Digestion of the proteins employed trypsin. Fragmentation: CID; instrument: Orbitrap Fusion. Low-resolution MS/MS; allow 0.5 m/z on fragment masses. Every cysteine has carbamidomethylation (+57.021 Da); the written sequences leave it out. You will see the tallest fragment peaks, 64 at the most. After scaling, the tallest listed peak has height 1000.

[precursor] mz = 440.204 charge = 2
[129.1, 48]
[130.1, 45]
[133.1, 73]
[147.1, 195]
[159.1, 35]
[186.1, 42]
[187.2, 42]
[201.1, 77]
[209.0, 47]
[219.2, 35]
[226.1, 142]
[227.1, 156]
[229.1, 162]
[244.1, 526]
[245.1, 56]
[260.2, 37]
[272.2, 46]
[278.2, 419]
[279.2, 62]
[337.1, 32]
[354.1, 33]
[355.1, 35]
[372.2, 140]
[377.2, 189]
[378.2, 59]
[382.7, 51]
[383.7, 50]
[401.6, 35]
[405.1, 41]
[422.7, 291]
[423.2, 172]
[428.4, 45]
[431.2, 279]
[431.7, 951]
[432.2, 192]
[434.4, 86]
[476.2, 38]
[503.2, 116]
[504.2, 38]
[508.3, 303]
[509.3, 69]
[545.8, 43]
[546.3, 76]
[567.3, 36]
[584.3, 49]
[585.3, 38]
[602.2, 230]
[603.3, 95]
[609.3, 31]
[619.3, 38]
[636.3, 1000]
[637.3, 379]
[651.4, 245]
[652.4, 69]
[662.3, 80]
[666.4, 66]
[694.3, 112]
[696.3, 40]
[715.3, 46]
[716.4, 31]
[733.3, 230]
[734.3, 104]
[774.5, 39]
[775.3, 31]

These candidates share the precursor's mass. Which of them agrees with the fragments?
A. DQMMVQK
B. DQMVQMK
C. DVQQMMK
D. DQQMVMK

Candidate D: DQQMVMK.

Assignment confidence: 0.99
Fragment annotation: 636.3: y5, 244.1: b2, 278.2: y2, 637.3: y5 M+1, 508.3: y4, 431.2: p-18(2+), 602.2: b5, 733.3: b6, 147.1: y1, 377.2: y3, 227.1: b2-17, 226.1: b2-18, 372.2: b3, 503.2: b4, 734.3: b6 M+1, 603.3: b5 M+1, 509.3: y4 M+1, 378.2: y3 M+1, 382.7: y6(2+), 584.3: b5-18, 129.1: y1-18, 715.3: b6-18, 619.3: y5-17, 504.2: b4 M+1, 260.2: y2-18, 355.1: b3-17, 354.1: b3-18